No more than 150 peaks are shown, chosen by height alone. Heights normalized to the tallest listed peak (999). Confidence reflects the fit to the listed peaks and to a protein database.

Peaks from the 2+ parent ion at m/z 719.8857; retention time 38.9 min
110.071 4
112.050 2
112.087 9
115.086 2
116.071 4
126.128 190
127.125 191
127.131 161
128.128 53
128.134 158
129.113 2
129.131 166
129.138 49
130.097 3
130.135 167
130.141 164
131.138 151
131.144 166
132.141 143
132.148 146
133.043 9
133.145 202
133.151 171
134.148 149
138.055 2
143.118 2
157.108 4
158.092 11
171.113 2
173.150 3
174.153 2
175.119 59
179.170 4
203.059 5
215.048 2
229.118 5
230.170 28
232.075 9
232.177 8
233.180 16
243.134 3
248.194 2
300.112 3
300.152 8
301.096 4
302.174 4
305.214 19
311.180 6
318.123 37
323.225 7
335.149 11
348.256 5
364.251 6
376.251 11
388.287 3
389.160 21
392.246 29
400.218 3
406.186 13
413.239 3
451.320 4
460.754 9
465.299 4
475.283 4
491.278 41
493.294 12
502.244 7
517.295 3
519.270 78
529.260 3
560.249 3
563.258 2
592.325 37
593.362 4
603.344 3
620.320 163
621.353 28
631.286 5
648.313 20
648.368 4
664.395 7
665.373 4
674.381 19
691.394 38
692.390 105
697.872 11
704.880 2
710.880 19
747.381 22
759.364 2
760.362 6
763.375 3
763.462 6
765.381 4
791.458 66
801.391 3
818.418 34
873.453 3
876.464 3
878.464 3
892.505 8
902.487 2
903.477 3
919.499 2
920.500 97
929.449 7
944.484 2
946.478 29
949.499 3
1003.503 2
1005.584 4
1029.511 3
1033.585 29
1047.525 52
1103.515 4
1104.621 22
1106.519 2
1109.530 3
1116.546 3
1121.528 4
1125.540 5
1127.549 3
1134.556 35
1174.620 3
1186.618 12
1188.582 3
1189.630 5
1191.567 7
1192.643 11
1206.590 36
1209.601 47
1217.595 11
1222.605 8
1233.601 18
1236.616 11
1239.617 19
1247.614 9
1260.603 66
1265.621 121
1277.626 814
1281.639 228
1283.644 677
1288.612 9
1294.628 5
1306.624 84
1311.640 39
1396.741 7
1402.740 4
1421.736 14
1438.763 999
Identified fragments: 112.087 (R-NH3 immonium), 126.128 (reporter ion), 127.125 (reporter ion), 127.131 (reporter ion), 128.128 (reporter ion), 128.134 (reporter ion), 129.113 (R immonium), 129.131 (reporter ion), 129.138 (reporter ion), 130.135 (reporter ion), 130.141 (reporter ion), 131.138 (reporter ion), 131.144 (reporter ion), 132.141 (reporter ion), 132.148 (reporter ion), 133.043 (C(cam) immonium), 133.145 (reporter ion), 133.151 (reporter ion), 134.148 (reporter ion), 157.108 (y1-H2O), 158.092 (y1-NH3), 175.119 (y1), 305.214 (intact tag), 318.123 (y2-NH3), 335.149 (y2), 364.251 (a1), 389.160 (y3-NH3), 392.246 (b1), 406.186 (y3), 465.299 (a2), 475.283 (b2-H2O), 493.294 (b2), 502.244 (y4-NH3), 519.270 (y4), 593.362 (a3), 603.344 (b3-H2O), 621.353 (b3), 631.286 (y5-NH3), 648.313 (y5), 664.395 (a4), 674.381 (b4-H2O), 692.390 (b4), 710.880 (parent-H2O++), 747.381 (y6), 763.462 (a5), 791.458 (b5), 801.391 (y7-NH3), 818.418 (y7), 892.505 (a6), 902.487 (b6-H2O), 903.477 (b6-NH3), 920.500 (b6), 929.449 (y8-NH3), 946.478 (y8), 1005.584 (a7), 1029.511 (y9-H2O), 1033.585 (b7), 1047.525 (y9), 1104.621 (b8), 1247.614 (b9-NH3), 1438.763 (parent)
Rank 1: (+304.21)-STQAVELAC(+57.02)R (prob. 99%)
Modified residues: a TMTpro tag on the N-terminus and carbamidomethylation on C9 | Elemental formula: C53[13C]7H104N16[15N]2O20S | Precursor error: -0.1 ppm | Explained intensity: 61% | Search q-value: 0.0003 | Order taken from the database: none

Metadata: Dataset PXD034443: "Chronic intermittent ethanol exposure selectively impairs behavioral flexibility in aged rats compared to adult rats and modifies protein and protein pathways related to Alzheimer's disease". Sample species: Rattus norvegicus. Experimental condition: material: hippocampus; time: young adult (8 weeks old at start); tmt mix: ethanol gavage and water gavage rats; fraction: 18. The sample was digested using trypsin. Acquisition was done on Q Exactive HF.